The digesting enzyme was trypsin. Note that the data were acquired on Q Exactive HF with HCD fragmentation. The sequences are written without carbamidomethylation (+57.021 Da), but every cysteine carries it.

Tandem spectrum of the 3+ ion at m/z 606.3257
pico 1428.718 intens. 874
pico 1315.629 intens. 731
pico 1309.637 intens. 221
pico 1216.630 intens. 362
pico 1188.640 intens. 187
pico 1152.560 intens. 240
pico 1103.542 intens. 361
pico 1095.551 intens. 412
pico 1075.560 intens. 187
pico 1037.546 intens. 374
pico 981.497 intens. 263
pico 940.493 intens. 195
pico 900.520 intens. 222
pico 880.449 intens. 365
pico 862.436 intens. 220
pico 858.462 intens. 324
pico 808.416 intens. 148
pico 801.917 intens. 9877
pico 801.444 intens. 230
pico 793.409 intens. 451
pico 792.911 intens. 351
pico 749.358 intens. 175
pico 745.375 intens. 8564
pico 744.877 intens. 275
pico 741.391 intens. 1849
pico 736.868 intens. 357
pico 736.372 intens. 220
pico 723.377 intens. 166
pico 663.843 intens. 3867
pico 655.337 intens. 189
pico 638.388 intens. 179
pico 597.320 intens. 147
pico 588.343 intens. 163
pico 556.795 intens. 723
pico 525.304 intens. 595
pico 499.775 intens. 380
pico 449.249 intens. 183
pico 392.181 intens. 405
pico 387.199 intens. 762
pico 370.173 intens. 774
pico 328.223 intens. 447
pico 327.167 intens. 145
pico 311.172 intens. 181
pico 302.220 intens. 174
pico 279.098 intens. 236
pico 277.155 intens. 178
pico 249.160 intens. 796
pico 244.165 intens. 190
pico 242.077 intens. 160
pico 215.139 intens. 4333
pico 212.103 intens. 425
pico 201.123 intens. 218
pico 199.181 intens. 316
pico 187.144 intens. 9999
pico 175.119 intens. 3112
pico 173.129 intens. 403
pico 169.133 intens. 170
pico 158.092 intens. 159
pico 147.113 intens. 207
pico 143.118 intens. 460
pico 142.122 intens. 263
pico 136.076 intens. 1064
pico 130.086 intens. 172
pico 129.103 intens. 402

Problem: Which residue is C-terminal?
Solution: Arginine, R.

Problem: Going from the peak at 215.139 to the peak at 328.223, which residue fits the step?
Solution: The step is 113.084; leucine or isoleucine (L/I) has residue mass 113.084 and matches it.

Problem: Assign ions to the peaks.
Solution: 175.119 -> y1, 387.199 -> y3, 741.391 -> y7, 449.249 -> y8^2+, 499.775 -> y9^2+, 556.795 -> y10^2+, 663.843 -> y12^2+, 745.375 -> y13^2+, 801.917 -> y14^2+, 858.462 -> y15^2+, 215.139 -> b2, 328.223 -> b3, 158.092 -> y1-17, 370.173 -> y3-17, 723.377 -> y7-18, 1095.551 -> y10-17, 597.320 -> y11-18^2+, 736.372 -> y13-18^2+, 736.868 -> y13-17^2+, 792.911 -> y14-18^2+, 793.409 -> y14-17^2+, 187.144 -> a2, 249.160 -> IY-28 internal, 277.155 -> IY internal, 279.098 -> YD internal, 392.181 -> IYD internal, 136.076 -> Y immonium

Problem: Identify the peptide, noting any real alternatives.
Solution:
- TLIYDVNTRPSGIPDR	0.99

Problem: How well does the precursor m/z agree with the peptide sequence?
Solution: Expected m/z 606.3232; deviation +4.0 ppm.

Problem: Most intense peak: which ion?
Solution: Ion: a2. m/z: 187.144. Corresponds to the first 2 residues (TL), charge 1+, minus CO.